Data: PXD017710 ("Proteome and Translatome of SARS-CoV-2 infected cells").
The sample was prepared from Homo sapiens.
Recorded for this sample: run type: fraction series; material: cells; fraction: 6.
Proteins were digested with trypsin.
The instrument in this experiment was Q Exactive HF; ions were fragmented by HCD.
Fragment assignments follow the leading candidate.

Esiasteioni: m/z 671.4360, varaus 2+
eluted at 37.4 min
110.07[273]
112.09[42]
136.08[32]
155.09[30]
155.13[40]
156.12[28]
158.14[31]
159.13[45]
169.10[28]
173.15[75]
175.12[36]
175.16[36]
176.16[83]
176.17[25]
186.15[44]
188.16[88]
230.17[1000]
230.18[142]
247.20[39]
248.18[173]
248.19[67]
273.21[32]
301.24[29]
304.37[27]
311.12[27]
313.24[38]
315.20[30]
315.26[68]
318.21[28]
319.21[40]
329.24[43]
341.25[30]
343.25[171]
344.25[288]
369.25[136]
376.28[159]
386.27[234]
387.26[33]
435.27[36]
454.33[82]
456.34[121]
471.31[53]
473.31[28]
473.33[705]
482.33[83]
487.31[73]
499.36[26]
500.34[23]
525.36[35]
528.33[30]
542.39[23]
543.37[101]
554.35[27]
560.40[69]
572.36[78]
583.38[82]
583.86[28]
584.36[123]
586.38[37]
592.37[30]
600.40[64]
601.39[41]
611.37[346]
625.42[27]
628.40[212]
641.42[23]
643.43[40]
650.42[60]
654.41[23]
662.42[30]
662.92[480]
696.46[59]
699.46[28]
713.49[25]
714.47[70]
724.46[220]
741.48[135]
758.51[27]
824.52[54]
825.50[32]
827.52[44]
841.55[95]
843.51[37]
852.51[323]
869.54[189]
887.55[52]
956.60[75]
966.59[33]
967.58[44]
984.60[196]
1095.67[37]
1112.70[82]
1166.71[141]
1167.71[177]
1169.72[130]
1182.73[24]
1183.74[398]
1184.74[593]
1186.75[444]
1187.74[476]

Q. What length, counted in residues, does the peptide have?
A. A total of 7 residues.

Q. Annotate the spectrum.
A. R-NH3 immonium at 112.09, intact tag at 230.17, y1 at 376.28, b1 at 386.27, b5 2+ at 435.27, y2 at 473.33, b2-NH3 at 482.33, b2 at 499.36, y3-H2O at 583.38, y3-NH3 at 584.36, a3 at 600.40, y3 at 601.39, b3-NH3 at 611.37, b3 at 628.40, precursor-NH3 2+ at 662.92, y4-H2O at 696.46, a4 at 713.49, y4 at 714.47, b4-NH3 at 724.46, b4 at 741.48, y5-H2O at 825.50, a5 at 841.55, y5 at 843.51, b5-NH3 at 852.51, b5 at 869.54, y6 at 956.60, b6 at 966.59

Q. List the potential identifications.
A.
#1 [+229.1629]-RIEIQPK[+229.1629] (0.99)

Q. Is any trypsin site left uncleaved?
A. The peptide has 1, after R1.